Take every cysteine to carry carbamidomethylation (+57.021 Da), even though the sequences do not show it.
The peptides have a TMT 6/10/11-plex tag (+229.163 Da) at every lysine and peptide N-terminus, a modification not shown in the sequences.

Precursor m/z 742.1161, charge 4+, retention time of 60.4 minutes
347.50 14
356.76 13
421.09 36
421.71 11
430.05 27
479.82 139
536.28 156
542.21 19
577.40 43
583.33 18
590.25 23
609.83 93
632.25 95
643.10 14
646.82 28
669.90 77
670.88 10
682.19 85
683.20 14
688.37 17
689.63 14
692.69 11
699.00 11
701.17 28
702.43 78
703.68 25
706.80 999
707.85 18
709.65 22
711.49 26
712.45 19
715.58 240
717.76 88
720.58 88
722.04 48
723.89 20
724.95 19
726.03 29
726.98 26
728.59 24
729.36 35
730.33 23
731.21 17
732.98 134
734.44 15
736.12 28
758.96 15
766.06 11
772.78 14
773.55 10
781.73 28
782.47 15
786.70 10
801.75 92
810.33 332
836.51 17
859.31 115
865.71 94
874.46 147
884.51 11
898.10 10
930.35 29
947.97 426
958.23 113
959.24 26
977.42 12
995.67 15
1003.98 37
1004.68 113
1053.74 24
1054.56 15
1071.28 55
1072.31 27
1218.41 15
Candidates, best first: {"IAQSTEVLFQGQAALDCDHGHPEGR": "very strong, 99%"}
Modified residues: only the fixed ones
Calculated monoisotopic mass: 2964.4351 Da
Matched intensity: 48%
Protein: Plexin-C1 (Plxnc1, Q9QZC2)
Position in protein: 267-291
Observed mass: 2964.435 Da
Peak identities: 479.82 -> b7 2+, 536.28 -> b8 2+, 590.25 -> y10 2+, 609.83 -> b9 2+, 632.25 -> y17 3+, 646.82 -> y11 2+, 669.90 -> y18 3+, 682.19 -> y12 2+, 717.76 -> y13 2+, 781.73 -> y14 2+, 810.33 -> y15 2+, 859.31 -> b6, 865.71 -> y16-NH3 2+ or y16-H2O 2+, 874.46 -> y16 2+, 930.35 -> a7, 947.97 -> y17 2+, 958.23 -> b7, 959.24 -> b7 M+1, 1004.68 -> y18 2+, 1053.74 -> y19 2+, 1071.28 -> b8, 1072.31 -> b8 M+1

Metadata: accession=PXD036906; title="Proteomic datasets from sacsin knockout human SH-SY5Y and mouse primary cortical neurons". The sample is from Mus musculus. Digestion protease: trypsin. Acquired with CID fragmentation. MS2 resolution: low (0.5 m/z tolerance).